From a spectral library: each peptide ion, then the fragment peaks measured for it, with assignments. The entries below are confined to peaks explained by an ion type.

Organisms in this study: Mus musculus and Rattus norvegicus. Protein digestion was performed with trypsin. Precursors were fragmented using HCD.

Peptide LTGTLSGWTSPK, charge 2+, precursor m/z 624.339
> 129.1028 36 "y1-H2O"
> 130.0863 12 "y1-NH3"
> 147.1136 20 "y1"
> 159.0769 14 "internal TG"
> 159.0919 12 "immonium W"
> 173.1293 19 "internal LS-CO"
> 187.1450 87 "a2"
> 197.1295 20 "b2-H2O"
> 201.1242 18 "internal LS"
> 215.1405 62 "b2"
> 226.1559 14 "y2-H2O"
> 242.1148 16 "internal TGT-H2O"
> 244.1665 42 "y2"
> 254.1505 28 "b3-H2O"
> 260.1249 14 "internal TGT"
> 331.1992 32 "y3"
> 355.1995 21 "b4-H2O"
> 373.2079 11 "b4"
> 432.2479 23 "y4"
> 479.7516 10 "y9-H2O(2+)"
> 615.3334 11 "parent-H2O(2+)"
> 675.3507 43 "y6"
> 762.3810 100 "y7"
> 875.4658 45 "y8"
> 976.5050 17 "y9"
> 1015.5239 12 "y10-H2O"
> 1033.5347 87 "y10"
> 1134.5824 28 "y11"
Confidence: 99%

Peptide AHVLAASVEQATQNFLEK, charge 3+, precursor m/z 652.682
> 101.0719 31 "immonium Q"
> 102.0560 54 "immonium E"
> 110.0720 32 "immonium H"
> 120.0816 39 "immonium F"
> 129.1030 29 "y1-H2O"
> 130.0872 21 "y1-NH3"
> 147.1137 37 "y1"
> 159.1136 14 "internal SV-CO"
> 187.1087 13 "internal SV"
> 201.1251 11 "internal VE-CO"
> 209.1043 77 "b2"
> 229.1200 15 "internal VE"
> 230.1151 17 "internal TQ"
> 240.0992 45 "internal EQ-H2O"
> 243.1105 9 "internal QN"
> 258.1098 18 "internal EQ"
> 258.1460 26 "y2-H2O"
> 276.1578 26 "y2"
> 308.1730 75 "b3"
> 344.1592 12 "internal TQN"
> 366.2179 9 "b8-H2O(2+)"
> 389.2391 24 "y3"
> 421.2570 36 "b4"
> 440.2375 16 "y7(2+)"
> 491.2307 10 "internal TQNF"
> 492.2950 49 "b5"
> 530.7776 12 "b11-NH3(2+)"
> 535.3387 8 "a6"
> 536.3124 20 "y4"
> 563.3337 53 "b6"
> 632.3551 87 "b7-H2O"
> 650.3618 100 "b7"
> 731.4214 56 "b8-H2O"
> 749.4336 26 "b8"
> 761.3908 18 "y6-NH3"
> 778.4130 22 "y6"
> 878.4755 25 "b9"
> 879.4641 82 "y7"
> 932.4839 13 "y8-H2O"
> 933.4825 15 "y8-NH3"
> 950.4955 48 "y8"
> 1006.5398 9 "b10"
> 1061.5369 17 "y9-NH3"
> 1078.5699 18 "y9"
> 1189.5906 9 "y10-H2O"
Confidence: 98%

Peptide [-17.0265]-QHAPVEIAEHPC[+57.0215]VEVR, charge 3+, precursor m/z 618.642
> 102.0557 5 "immonium E"
> 110.0720 29 "immonium H"
> 158.0938 4 "y1-NH3"
> 169.0980 6 "internal AP"
> 169.1343 20 "internal PV-CO"
> 175.1199 25 "y1"
> 197.1293 15 "internal PV"
> 221.1042 30 "a2"
> 243.1351 4 "y4-NH3(2+)"
> 249.0993 100 "b2"
> 274.1885 19 "y2"
> 292.1420 9 "a3"
> 320.1368 39 "b3"
> 326.1725 20 "internal PVE"
> 380.1965 9 "y6(2+)"
> 439.2590 7 "internal PVEI"
> 510.2925 5 "internal PVEIA"
> 516.2589 5 "b5"
> 548.7646 4 "y9(2+)"
> 605.3093 4 "y10(2+)"
> 605.8076 5 "y10(2+) M+1"
> 639.3339 6 "internal PVEIAE"
> 645.3089 5 "b6"
> 662.3297 7 "y5"
> 669.8320 8 "y11(2+)"
> 670.3312 10 "y11(2+) M+1"
> 719.3691 7 "y12(2+)"
> 759.3843 53 "y6"
> 767.8868 17 "y13(2+)"
> 768.3901 20 "y13(2+) M+1"
> 803.4126 4 "y14(2+)"
> 803.9112 6 "y14(2+) M+1"
> 958.4706 4 "b9"
> 1025.4924 9 "y8"
> 1096.5197 15 "y9"
> 1209.6049 4 "y10"
> 1338.6422 5 "y11"
Confidence: 99%

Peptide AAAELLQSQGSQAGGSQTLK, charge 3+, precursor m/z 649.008
> 101.0719 33 "immonium Q"
> 102.0562 6 "immonium E"
> 115.0875 22 "a2"
> 129.0671 9 "internal AG"
> 129.1027 16 "y1-H2O"
> 130.0869 7 "y1-NH3"
> 143.0824 38 "b2"
> 147.1135 16 "y1"
> 187.1448 6 "internal TL-CO"
> 198.0887 13 "internal QS-H2O"
> 201.0881 30 "internal AE"
> 214.1197 29 "b3"
> 215.1407 10 "internal TL"
> 216.0988 34 "internal QS"
> 242.1520 10 "internal LQ"
> 243.1355 7 "internal EL"
> 255.1112 7 "internal SQG-H2O"
> 260.1991 10 "y2"
> 272.1263 13 "internal AAE"
> 273.1224 12 "internal SQG"
> 314.1723 23 "internal AEL"
> 330.1401 8 "internal GGSQ"
> 343.1646 27 "b4"
> 344.1591 11 "internal QSQ"
> 361.2466 15 "y3"
> 385.2099 14 "internal AAEL"
> 428.2543 16 "a5"
> 436.2338 9 "y9-H2O(2+)"
> 438.2368 7 "b5-H2O"
> 456.2468 29 "b5"
> 541.3331 9 "a6"
> 569.3297 20 "b6"
> 576.3373 9 "y5"
> 633.3591 20 "y6"
> 679.8396 7 "y14-H2O(2+)"
> 690.3809 100 "y7"
> 697.3887 9 "b7"
> 761.4164 71 "y8"
> 872.4456 15 "y9-NH3"
> 889.4762 10 "y9"
> 976.5037 11 "y10"
> 1033.5367 23 "y11"
> 1248.6104 9 "y13"
Confidence: 99%